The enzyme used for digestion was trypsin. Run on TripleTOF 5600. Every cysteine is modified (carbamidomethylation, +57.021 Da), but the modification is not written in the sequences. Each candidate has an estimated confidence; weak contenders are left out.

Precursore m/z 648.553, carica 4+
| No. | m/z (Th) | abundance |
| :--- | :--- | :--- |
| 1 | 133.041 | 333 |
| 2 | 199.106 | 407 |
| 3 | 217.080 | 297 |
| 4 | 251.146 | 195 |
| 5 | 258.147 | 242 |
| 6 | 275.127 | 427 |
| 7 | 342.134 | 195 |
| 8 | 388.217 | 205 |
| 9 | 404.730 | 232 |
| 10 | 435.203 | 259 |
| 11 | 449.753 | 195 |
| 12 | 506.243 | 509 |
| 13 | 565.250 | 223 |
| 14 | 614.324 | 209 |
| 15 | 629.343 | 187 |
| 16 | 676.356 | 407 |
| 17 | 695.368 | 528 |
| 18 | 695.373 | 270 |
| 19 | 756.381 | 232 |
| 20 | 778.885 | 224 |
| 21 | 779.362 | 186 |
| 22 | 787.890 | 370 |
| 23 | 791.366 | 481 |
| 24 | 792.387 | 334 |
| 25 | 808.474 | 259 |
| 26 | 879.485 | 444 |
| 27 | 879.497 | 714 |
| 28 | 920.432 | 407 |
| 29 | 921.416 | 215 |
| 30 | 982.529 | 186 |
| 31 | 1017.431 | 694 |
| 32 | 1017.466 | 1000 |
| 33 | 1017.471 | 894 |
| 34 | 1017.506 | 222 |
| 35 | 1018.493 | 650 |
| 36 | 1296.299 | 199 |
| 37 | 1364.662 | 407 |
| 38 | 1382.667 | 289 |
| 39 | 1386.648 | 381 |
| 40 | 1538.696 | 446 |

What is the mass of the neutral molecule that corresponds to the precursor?
M = (m/z − 1.00728) × 4 = 2590.183 Da.

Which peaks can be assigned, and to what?
mz,ion
251.146,b2
258.147,y2-NH3
388.217,b3
404.730,b7 2+
435.203,y3
506.243,y4
676.356,y6
695.373,b6
791.366,y7
879.497,b8
920.432,y8
1017.466,y9
1386.648,b12

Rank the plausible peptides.
IHHHGLLAMTDCSTPEDGLACQK, probability 99%

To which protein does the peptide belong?
Putative N-acetylmannosamine-6-phosphate 2-epimerase (nanE, Q8X9G9), residues 122 to 144.

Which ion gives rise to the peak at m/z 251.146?
For m/z 251.146, the assignment is b2: the first 2 residues (IH), charge 1+.

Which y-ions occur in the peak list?
y3, y4, y6, y7, y8 and y9.

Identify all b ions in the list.
b2, b3, b6, b7, b8 and b12.